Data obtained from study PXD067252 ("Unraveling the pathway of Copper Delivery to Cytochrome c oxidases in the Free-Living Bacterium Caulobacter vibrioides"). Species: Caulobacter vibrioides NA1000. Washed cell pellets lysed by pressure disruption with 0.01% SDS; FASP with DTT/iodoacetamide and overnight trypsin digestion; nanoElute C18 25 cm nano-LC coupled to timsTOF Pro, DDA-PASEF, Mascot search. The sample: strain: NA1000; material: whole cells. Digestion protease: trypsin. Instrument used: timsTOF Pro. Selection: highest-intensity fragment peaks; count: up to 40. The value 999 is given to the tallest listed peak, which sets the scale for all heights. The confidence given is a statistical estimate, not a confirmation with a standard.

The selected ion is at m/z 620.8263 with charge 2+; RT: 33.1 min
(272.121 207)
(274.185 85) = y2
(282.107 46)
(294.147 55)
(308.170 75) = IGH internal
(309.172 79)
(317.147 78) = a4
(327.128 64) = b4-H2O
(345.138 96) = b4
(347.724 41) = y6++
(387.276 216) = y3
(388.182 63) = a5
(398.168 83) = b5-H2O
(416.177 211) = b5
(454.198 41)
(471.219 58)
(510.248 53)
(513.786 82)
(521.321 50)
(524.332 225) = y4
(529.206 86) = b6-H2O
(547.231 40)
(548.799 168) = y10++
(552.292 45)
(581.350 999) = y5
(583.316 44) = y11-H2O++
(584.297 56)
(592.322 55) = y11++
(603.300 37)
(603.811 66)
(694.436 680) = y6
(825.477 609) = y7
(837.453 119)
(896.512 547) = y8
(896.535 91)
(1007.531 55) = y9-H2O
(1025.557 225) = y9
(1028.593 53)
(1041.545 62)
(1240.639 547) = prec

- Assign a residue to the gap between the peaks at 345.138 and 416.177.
  The separation is 71.039, consistent with alanine (A) at residue mass 71.037.

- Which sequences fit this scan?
  GSAEAMIGHLVR, 99%